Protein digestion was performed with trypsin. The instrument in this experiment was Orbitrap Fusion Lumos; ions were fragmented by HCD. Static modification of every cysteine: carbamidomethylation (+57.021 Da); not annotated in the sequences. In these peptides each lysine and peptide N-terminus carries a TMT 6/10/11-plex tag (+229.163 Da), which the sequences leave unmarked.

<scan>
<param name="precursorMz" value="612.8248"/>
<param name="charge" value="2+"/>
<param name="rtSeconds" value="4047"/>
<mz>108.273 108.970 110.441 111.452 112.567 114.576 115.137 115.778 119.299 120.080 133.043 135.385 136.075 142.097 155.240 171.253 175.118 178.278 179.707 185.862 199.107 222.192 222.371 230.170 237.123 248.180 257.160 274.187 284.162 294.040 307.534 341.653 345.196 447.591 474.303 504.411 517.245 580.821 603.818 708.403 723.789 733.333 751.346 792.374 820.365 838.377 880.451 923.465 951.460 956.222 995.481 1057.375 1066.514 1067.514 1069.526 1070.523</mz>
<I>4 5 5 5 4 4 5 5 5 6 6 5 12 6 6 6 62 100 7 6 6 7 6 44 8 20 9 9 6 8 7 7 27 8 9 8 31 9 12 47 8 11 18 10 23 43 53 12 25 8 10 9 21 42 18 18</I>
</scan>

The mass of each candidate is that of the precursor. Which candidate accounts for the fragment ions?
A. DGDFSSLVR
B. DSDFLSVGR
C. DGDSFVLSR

(A)
Looking at matched b and y ions, we get 10 for A, 3 for B and 7 for C.

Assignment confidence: 0.99
Peak identities:
120.080: F immonium
175.118: y1
230.170: intact tag
257.160: y2-NH3
274.187: y2
345.196: b1
474.303: y4
517.245: b3
603.818: precursor-H2O++
708.403: y6
733.333: b5-H2O
751.346: b5
820.365: b6-H2O
838.377: b6
880.451: y8
923.465: a7
951.460: b7